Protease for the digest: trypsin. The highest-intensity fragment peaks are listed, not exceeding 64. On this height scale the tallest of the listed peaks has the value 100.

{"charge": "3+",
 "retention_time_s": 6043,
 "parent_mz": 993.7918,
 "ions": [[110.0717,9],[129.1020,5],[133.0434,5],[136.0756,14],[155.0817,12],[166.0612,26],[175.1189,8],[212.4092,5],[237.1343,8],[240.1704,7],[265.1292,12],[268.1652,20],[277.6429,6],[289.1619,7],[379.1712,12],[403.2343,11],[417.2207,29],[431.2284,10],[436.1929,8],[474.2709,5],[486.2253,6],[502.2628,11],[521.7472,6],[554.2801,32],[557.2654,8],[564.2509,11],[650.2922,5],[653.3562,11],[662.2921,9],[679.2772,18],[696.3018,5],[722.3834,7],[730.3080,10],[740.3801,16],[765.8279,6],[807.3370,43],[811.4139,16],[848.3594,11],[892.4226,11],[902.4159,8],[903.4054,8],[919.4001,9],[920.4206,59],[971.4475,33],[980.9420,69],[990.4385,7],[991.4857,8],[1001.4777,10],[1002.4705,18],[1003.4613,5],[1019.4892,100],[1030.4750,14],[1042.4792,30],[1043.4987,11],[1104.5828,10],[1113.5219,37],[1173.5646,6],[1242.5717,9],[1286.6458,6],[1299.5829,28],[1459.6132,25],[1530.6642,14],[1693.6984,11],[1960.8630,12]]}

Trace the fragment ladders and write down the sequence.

The precursor's neutral mass is 2978.354 Da, given m/z 993.7918 and charge 3+.

y series | from C-terminus | start H2O + H+ (19.018):
y1 175.1189: +156.1011 = R
y2 289.1619: +114.0430 = N
y ion 417.2207: +128.0588 = a gap that may be Q, or A + G (this step gives no order)
y ion 554.2801: +137.0594 = H
y ion 740.3801: +186.1000 = a gap that may be S + V (this step gives no order)
y ion 811.4139: +71.0338 = A
y ion 971.4475: +160.0336 = C(+57.02)
y ion 1042.4792: +71.0317 = A
y ion 1113.5219: +71.0427 = A
y ion 1242.5717: +129.0498 = E
y ion 1299.5829: +57.0112 = G
y ion 1459.6132: +160.0303 = C(+57.02)
y ion 1530.6642: +71.0510 = A
Delta mass, final y ion to intact peptide (MH+): 1448.70 = an unassigned stretch

b ladder as read from the N-terminus, with a proton (1.007) as the base:
b1 166.0612: +165.0539 = H with the terminal +27.99
b2 265.1292: +99.0680 = V
b3 379.1712: +114.0420 = N
b4 436.1929: +57.0217 = G
b5 564.2509: +128.0580 = Q
b6 679.2772: +115.0263 = D
b7 807.3370: +128.0598 = Q
b8 920.4206: +113.0836 = L/I
b9 1019.4892: +99.0686 = V
b11 1173.5646: +154.0754 = a gap that may be G + P (this step gives no order)
b12 1286.6458: +113.0812 = L/I

Between the cleavages of b 1286.6458 and y 1530.6642, by the precursor mass: 163.06 = Y

These steps get as far as [+27.9949]-HVNGQDQLV[gap 154.0754]LYAC[+57.0215]GEAAC[+57.0215]A[gap 186.1000]H[gap 128.0588]NR, leaving the gaps open. L = Leu or Ile.

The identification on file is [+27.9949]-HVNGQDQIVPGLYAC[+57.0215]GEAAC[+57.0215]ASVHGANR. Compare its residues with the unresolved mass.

- PG: calculated 154.074, observed 154.0754
- SV: calculated 186.100, observed 186.1000
- GA: calculated 128.059, observed 128.0588
The peptide's calculated mass is 2978.351 Da.

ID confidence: good
Peaks accounted for:
mz,ion
175.1189,y1
289.1619,y2
417.2207,y4
554.2801,y5
277.6429,y5++
740.3801,y7
811.4139,y8
971.4475,y9
486.2253,y9++
1042.4792,y10
521.7472,y10++
1113.5219,y11
557.2654,y11++
1242.5717,y12
1299.5829,y13
650.2922,y13++
1459.6132,y14
730.3080,y14++
1530.6642,y15
765.8279,y15++
1693.6984,y16
1960.8630,y19
980.9420,y19++
1030.4750,y20++
166.0612,b1
265.1292,b2
379.1712,b3
436.1929,b4
564.2509,b5
679.2772,b6
807.3370,b7
920.4206,b8
1019.4892,b9
1173.5646,b11
1286.6458,b12
902.4159,b8-H2O
903.4054,b8-NH3
1001.4777,b9-H2O
1002.4705,b9-NH3
237.1343,a2
892.4226,a8
155.0817,int PG
268.1652,int PGL
431.2284,int PGLY
502.2628,int PGLYA
662.2921,int PGLYAC[+57.0215]
110.0717,imm H
133.0434,imm C(cam)
136.0756,imm Y